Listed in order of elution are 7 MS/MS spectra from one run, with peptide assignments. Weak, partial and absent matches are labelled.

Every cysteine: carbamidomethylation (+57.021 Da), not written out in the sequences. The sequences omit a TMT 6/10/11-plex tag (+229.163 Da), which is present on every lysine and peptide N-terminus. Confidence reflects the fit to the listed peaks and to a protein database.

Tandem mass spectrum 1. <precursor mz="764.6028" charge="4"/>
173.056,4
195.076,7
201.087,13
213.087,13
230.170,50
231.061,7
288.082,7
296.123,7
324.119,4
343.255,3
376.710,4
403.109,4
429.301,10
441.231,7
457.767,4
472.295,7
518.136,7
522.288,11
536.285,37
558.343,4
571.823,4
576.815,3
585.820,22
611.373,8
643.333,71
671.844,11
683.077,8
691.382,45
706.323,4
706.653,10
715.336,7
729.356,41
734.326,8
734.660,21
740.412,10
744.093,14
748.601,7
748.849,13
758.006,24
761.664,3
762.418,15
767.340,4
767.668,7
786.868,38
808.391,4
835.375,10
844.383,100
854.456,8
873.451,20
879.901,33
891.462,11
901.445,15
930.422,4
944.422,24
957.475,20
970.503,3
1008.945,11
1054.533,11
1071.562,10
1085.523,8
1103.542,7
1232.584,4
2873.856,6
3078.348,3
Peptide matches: {"LERENAEVDGDDDAEEM(+15.99)EAKAED via the M+1 peak": "firm"}
Calculated monoisotopic mass: 3053.3661 Da | Source protein: Eukaryotic translation initiation factor 2 subunit 1 (EIF2S1, P05198) | Precursor neutral mass: 3054.382 Da (M+1 peak)
Labelled peaks: 844.383 (b13^2+), 643.333 (b9^2+), 230.170 (whole tag), 691.382 (y4), 729.356 (b11^2+), 786.868 (b12^2+), 536.285 (b7^2+), 879.901 (b14^2+), 944.422 (b15^2+), 585.820 (b8^2+), 873.451 (y6-H2O), 762.418 (y5), 201.087 (internal AE), 671.844 (b10^2+), 1008.945 (b16^2+), 1054.533 (b7-NH3), 891.462 (y6), 835.375 (b13-H2O^2+), 740.412 (b4-NH3), 1071.562 (b7), 429.301 (internal AK), 854.456 (b5-NH3), 611.373 (b3-NH3), 231.061 (internal DD), 1103.542 (y8-CH4SO), 472.295 (b2), 288.082 (internal DGD), 1232.584 (y9-CH4SO), 403.109 (internal DGDD), 558.343 (internal EAK), 173.056 (internal DG), 343.255 (b1), 576.815 (b8-H2O^2+)

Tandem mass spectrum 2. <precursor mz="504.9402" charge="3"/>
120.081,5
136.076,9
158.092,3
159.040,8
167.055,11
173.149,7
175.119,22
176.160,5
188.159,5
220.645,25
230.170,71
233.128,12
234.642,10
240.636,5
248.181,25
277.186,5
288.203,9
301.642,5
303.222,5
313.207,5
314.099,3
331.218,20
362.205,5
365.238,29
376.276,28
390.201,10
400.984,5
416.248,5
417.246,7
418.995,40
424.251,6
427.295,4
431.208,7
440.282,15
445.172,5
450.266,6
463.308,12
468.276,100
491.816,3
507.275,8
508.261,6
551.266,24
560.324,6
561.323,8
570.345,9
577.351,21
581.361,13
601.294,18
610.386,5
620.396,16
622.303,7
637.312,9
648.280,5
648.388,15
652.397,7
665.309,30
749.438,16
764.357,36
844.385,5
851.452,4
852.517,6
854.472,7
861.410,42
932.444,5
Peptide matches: {"THLAPYSD(-18.01)ELR": "tentative", "THLAPYS(-18.01)DELR": "speculative"}
Source protein: Apolipoprotein A-I (APOA1, P02647) | Precursor neutral mass: 1511.799 Da
Labelled peaks for the leading candidate: 468.276 (b2), 230.170 (whole tag), 861.410 (y7), 764.357 (y6), 175.119 (y1), 331.218 (b1), 601.294 (y5), 440.282 (a2), 581.361 (b3), 234.642 (b2^2+), 136.076 (imm. Y), 288.203 (y2), 417.246 (y3), 652.397 (b4), 431.208 (y7^2+), 450.266 (b2-H2O), 932.444 (y8), 844.385 (y7-NH3), 303.222 (a1), 445.172 (internal PYSD(-18.01)), 158.092 (y1-NH3), 314.099 (internal SD(-18.01)E)

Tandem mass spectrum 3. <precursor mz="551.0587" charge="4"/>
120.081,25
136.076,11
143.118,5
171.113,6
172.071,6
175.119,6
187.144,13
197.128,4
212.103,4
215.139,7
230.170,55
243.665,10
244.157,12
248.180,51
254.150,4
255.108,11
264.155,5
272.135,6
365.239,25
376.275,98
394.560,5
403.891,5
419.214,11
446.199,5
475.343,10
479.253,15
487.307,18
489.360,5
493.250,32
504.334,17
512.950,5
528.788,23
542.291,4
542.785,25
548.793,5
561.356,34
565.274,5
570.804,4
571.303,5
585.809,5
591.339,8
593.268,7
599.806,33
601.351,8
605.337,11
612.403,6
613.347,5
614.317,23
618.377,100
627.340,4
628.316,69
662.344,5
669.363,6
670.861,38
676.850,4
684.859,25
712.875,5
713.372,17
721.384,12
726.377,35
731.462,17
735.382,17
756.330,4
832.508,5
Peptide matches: {"DRSSFYVNGLTLGGQK via the M+1 peak": "firm"}
Calculated monoisotopic mass: 2199.2054 Da | Source protein: Profilin-1 (PFN1, P07737) | Precursor neutral mass: 2200.206 Da (M+1 peak)
Labelled peaks: 618.377 (y4), 376.275 (y1), 628.316 (b9^2+), 230.170 (whole tag), 726.377 (b11-H2O^2+), 561.356 (y3), 599.806 (b8^2+), 493.250 (b6^2+), 684.859 (b10^2+), 542.785 (b7^2+), 120.081 (imm. F), 487.307 (y2-NH3), 735.382 (b11^2+), 731.462 (y5), 504.334 (y2), 187.144 (internal LT-CO), 244.157 (y2-NH3^2+), 136.076 (imm. Y), 601.351 (y4-NH3), 215.139 (internal LT), 172.071 (internal NG), 171.113 (internal GL), 143.118 (internal GL-CO), 832.508 (y6), 571.303 (b3-NH3), 197.128 (internal LT-H2O)

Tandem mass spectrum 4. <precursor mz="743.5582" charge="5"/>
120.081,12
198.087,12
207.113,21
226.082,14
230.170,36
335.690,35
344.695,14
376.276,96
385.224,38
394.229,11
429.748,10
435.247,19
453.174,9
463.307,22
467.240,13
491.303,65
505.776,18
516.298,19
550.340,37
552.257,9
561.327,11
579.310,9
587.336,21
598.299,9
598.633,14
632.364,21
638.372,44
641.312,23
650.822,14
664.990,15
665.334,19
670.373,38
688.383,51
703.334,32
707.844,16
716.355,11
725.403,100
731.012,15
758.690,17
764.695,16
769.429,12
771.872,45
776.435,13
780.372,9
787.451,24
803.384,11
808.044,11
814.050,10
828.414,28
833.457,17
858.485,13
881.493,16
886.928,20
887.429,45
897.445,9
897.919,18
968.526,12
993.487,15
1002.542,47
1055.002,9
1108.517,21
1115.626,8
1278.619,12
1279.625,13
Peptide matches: {"MTVAHM(+15.99)WFDNQIHEADTTENQSGVSFDK via the M+1 peak": "fair"}
Precursor neutral mass: 3712.755 Da (M+1 peak)
Labelled peaks: 725.403 (y4), 376.276 (y1), 491.303 (y2), 638.372 (y3), 230.170 (whole tag), 632.364 (b4), 881.493 (y6), 120.081 (imm. F), 769.429 (b5), 968.526 (y7), 561.327 (b3), 453.174 (internal HEAD)

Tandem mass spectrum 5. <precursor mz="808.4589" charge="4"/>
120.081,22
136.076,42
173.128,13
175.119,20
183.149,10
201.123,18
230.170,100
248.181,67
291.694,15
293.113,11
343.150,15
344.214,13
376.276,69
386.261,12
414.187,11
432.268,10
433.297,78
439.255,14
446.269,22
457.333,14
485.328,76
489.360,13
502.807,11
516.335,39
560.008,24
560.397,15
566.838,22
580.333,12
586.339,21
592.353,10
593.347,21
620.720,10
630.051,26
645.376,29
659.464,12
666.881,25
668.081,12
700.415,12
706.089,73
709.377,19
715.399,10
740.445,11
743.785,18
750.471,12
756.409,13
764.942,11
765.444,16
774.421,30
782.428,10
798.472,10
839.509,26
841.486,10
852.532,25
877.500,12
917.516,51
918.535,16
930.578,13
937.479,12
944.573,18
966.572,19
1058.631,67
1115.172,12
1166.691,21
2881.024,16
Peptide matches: {"RIQTYLQSTKPIIDLYEEM(+15.99)GK via the M+1 peak": "firm"}
Calculated monoisotopic mass: 3228.8037 Da | Source protein: UMP-CMP kinase (CMPK1, P30085) | Precursor neutral mass: 3229.806 Da (M+1 peak)
Labelled peaks: 230.170 (whole tag), 433.297 (y2), 706.089 (b14^3+), 376.276 (y1), 1058.631 (b14^2+), 136.076 (imm. Y), 516.335 (y3-CH4SO), 774.421 (y5-CH4SO), 645.376 (y4-CH4SO), 630.051 (b12^3+), 839.509 (b10^2+), 560.008 (b10^3+), 446.269 (b5^2+), 566.838 (b7^2+), 709.377 (y4), 743.785 (b15^3+), 944.573 (b12^2+), 439.255 (internal PIID), 1115.172 (b15^2+), 580.333 (y3), 937.479 (y6-CH4SO), 502.807 (b6^2+), 715.399 (internal PIIDLY), 592.353 (b11^3+)

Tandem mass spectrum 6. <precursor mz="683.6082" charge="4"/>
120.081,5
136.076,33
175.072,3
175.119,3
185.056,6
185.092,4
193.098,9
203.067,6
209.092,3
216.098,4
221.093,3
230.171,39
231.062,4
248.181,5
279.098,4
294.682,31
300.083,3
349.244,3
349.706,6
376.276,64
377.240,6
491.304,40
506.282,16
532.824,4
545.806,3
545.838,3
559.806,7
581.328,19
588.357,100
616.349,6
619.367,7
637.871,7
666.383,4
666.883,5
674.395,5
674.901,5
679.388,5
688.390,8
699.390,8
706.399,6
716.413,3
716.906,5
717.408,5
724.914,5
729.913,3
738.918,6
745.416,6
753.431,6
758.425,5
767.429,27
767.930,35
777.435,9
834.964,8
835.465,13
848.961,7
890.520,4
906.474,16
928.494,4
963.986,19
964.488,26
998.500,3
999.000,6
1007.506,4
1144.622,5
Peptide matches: {"FEISAIRDLTTGYDDSQPDK via the M+2 peak": "firm"}
Calculated monoisotopic mass: 2728.3961 Da | Source protein: Phosphopentomutase (PGM2, Q96G03) | Precursor neutral mass: 2730.404 Da (M+2 peak)
Labelled peaks: 588.357 (y3), 376.276 (y1), 491.304 (y2), 230.171 (whole tag), 767.930 (b12^2+ isotope), 136.076 (imm. Y), 294.682 (y3^2+), 767.429 (b12^2+), 964.488 (b15^2+ isotope), 581.328 (b8^2+), 963.986 (b15^2+), 506.282 (b2), 906.474 (b14^2+), 193.098 (internal GY-CO), 777.435 (b5), 699.390 (y4-NH3), 688.390 (b10^2+), 848.961 (b13^2+), 637.871 (b9^2+), 619.367 (b3), 377.240 (b1), 706.399 (b4), 738.918 (b11^2+), 203.067 (internal DS), 999.000 (b16-H2O^2+ isotope), 185.056 (internal DS-H2O), 349.706 (y4-H2O^2+), 758.425 (b12-H2O^2+), 679.388 (b10-H2O^2+), 120.081 (imm. F), 1144.622 (b8-NH3), 890.520 (b6), 231.062 (internal DD), 279.098 (internal YD), 216.098 (internal SQ), 1007.506 (b16^2+), 729.913 (b11-H2O^2+), 175.072 (internal DS-CO), 221.093 (internal GY), 998.500 (b16-H2O^2+), 716.413 (y4), 349.244 (a1)

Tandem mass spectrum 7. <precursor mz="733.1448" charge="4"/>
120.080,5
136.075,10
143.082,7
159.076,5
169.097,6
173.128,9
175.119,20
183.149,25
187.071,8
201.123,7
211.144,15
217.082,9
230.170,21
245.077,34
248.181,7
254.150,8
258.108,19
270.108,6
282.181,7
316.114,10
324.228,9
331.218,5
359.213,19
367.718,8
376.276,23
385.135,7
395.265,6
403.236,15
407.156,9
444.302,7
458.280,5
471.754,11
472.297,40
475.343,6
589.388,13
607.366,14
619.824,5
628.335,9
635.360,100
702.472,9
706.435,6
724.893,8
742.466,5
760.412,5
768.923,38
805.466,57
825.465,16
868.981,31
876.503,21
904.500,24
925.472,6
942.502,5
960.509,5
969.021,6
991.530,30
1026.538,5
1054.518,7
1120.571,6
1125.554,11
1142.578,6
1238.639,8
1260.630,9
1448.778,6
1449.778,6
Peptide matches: {"ELYVAADEASIAPILAEAQAHFGRR via the M+2 peak": "firm"}
Calculated monoisotopic mass: 2926.5504 Da | Source protein: FAD synthase (FLAD1, Q8NFF5) | Precursor neutral mass: 2928.550 Da (M+2 peak)
Labelled peaks: 635.360 (b3), 805.466 (b5), 472.297 (b2), 768.923 (y14^2+), 245.077 (internal DE), 868.981 (y16^2+), 991.530 (b7), 183.149 (internal PI-CO), 904.500 (y17^2+), 876.503 (b6), 230.170 (whole tag), 175.119 (y1), 359.213 (b1), 258.108 (internal AAD), 825.465 (y15^2+), 211.144 (internal PI), 607.366 (a3), 1125.554 (y10-NH3), 471.754 (y8^2+), 136.075 (imm. Y), 316.114 (internal ADE), 628.335 (y11^2+), 1260.630 (b10-H2O), 217.082 (internal DE-CO), 324.228 (internal PIL), 173.128 (internal SI-CO), 187.071 (internal AD), 1238.639 (y11-NH3), 724.893 (y13-NH3^2+), 444.302 (a2), 201.123 (internal SI), 143.082 (internal AA), 282.181 (internal IAP), 1054.518 (y9-NH3), 925.472 (y8-NH3), 395.265 (internal IAPI), 1449.778 (y13-NH3 isotope), 1142.578 (y10), 169.097 (internal AP), 1120.571 (b8), 969.021 (y18^2+), 1448.778 (y13-NH3), 960.509 (y18-NH3^2+), 760.412 (y14-NH3^2+), 159.076 (internal AS), 942.502 (y8), 331.218 (y2), 619.824 (y11-NH3^2+), 1026.538 (y19^2+), 120.080 (imm. F)

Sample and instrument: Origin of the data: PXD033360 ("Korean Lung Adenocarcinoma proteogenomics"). The sample derives from Homo sapiens. Sample details: material: lung tissue; clinical group: never-smoker lung adenocarcinoma without EGFR or ALK alteration; extract: tryptic peptides, high-pH reversed-phase fraction, global proteome; fraction: 19. The peptides come from proteins digested with trypsin. Acquisition details: instrument Q Exactive, fragmentation HCD.